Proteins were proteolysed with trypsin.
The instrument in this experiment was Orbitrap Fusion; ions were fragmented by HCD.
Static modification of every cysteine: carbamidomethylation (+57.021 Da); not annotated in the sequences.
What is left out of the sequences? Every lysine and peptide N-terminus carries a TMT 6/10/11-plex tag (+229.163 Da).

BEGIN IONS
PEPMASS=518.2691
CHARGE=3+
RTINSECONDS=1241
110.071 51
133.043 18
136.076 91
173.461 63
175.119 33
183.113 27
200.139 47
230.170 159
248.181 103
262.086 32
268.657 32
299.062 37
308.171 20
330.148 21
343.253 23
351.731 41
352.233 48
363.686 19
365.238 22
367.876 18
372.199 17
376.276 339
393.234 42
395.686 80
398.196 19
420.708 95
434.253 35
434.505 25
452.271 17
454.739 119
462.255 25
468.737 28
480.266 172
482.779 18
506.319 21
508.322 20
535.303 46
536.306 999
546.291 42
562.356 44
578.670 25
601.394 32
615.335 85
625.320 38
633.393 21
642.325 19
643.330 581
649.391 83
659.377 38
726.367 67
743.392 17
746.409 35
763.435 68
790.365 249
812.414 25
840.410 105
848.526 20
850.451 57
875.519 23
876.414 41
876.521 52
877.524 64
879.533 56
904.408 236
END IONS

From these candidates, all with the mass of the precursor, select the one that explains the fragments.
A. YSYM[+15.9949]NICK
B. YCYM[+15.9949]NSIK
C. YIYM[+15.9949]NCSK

YSYM[+15.9949]NICK (A).

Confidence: 99%
Assignments:
376.276 y1
536.306 y2
268.657 y2^2
649.391 y3
763.435 y4
393.234 b1
480.266 b2
643.330 b3
790.365 b4
904.408 b5
746.409 y4-NH3
462.255 b2-H2O
625.320 b3-H2O
726.367 b4-CH4SO
840.410 b5-CH4SO
365.238 a1
452.271 a2
615.335 a3
876.414 a5
262.086 internal M[+15.9949]N
133.043 C(cam) immonium
136.076 Y immonium
230.170 cleaved tag